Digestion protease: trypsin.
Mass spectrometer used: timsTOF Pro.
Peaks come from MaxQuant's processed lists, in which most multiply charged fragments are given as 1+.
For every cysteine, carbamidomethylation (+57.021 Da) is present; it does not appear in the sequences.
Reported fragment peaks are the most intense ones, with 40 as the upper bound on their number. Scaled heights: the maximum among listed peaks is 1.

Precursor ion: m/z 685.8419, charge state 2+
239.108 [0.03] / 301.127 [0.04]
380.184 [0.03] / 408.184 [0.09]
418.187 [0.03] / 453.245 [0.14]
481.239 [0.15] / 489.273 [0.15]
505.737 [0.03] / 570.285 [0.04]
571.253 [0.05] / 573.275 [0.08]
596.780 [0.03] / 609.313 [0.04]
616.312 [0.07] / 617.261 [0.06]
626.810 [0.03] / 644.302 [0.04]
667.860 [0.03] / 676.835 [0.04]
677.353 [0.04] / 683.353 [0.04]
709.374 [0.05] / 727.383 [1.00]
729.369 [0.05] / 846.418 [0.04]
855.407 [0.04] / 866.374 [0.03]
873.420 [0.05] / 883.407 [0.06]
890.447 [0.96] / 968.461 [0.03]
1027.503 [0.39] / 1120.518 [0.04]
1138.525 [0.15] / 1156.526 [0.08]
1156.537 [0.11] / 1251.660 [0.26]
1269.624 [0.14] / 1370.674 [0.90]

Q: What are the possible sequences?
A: TLEHYTHNTVR
Probability correct: 99%
Competing matches: none close

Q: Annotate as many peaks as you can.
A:
301.127  int. HY
453.245  a4
481.239  b4
489.273  y4
505.737  y8-NH3²⁺
609.313  y5-NH3
626.810  y10-NH3²⁺
644.302  b5
676.835  p-H2O²⁺
709.374  y6-H2O
727.383  y6
873.420  y7-NH3
890.447  y7
1027.503  y8
1138.525  y9-H2O
1156.537  y9
1269.624  y10
1370.674  p

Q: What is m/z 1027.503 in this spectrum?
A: The signal at m/z 1027.503 is annotated y8: the last 8 residues (HYTHNTVR), charge 1+.